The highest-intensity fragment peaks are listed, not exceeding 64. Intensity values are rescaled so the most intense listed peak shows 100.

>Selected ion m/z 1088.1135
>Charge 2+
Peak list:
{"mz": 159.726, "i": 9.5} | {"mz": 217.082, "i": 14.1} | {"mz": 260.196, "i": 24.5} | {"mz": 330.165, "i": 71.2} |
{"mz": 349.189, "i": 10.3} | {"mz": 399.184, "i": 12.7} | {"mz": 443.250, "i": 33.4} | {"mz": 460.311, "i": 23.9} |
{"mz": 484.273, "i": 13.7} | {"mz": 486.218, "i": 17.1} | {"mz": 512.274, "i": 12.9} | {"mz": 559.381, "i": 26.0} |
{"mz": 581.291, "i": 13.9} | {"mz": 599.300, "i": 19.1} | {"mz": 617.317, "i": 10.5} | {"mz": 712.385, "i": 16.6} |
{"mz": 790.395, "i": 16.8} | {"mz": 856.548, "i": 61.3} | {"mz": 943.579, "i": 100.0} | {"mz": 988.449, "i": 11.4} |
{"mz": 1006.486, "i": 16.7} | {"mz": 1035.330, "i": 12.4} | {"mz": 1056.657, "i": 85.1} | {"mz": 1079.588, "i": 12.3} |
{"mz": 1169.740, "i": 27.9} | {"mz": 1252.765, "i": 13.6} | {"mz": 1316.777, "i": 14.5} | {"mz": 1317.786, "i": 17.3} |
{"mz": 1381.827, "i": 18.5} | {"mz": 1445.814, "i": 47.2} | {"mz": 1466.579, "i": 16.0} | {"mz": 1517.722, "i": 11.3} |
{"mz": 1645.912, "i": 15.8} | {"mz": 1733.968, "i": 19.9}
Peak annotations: {"260.196": "y_2", "460.311": "y_4", "559.381": "y_5", "856.548": "y_8", "943.579": "y_9", "1056.657": "y_10", "1169.740": "y_11", "1316.777": "y_12", "1445.814": "y_13", "1645.912": "y_15", "217.082": "b_2", "330.165": "b_3", "443.250": "b_4", "617.317": "b_6", "1006.486": "b_9", "1381.827": "y_13-CH4SO", "512.274": "b_5-H2O", "599.300": "b_6-H2O", "712.385": "b_7-H2O", "988.449": "b_9-H2O", "1079.588": "precursor-NH3(2+)", "484.273": "PTVVS internal", "1317.786": "y_12 isotope"}
Possible sequences:
- TDLLSSLEM[Oxidation]ILSPTVVSILK (confidence 99%)
Modified residues: oxidation on M9
Chemical formula: C97H171N21O32S
Theoretical neutral mass: 2174.2120 Da
Precursor error: +0.2 ppm
Bonds covered: 14 of 19
Measured neutral mass: 2174.212 Da
Order taken from the database: T1-D2, P13-V15, S17-I18, L19-K20

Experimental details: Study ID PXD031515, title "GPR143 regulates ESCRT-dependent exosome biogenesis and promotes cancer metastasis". Sample source (organism): Homo sapiens. Instrument | Q Exactive.